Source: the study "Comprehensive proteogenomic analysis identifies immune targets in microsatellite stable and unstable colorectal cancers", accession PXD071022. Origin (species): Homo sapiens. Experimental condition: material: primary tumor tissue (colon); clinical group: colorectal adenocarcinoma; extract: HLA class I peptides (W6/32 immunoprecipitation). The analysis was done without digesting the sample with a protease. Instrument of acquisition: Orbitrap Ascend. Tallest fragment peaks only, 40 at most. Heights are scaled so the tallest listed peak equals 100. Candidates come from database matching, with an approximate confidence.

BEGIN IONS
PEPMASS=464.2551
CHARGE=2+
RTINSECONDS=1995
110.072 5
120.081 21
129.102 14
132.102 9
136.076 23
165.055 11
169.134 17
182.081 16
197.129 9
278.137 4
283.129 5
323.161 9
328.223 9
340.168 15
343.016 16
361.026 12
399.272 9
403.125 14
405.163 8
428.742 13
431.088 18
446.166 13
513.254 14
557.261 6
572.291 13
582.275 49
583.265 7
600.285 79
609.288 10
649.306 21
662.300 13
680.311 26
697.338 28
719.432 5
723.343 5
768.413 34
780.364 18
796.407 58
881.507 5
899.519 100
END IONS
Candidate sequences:
- NRNQSPVL	0.95
Chemical formula: C38H66N14O13
Calculated mass: 926.4934 Da
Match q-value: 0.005
Taxon: Homo sapiens
Order not fixed by the main ion series: N1-Q4
Identified fragments: 600.29 b(5) | 796.41 b(7) | 582.28 b(5)-18 | 768.41 a(7) | 697.34 b(6) | 680.31 b(6)-17 | 340.17 b(6)-18^2 | 513.25 b(4) | 572.29 a(5) | 132.10 y(1) | 328.22 y(3) | 583.27 b(5)-17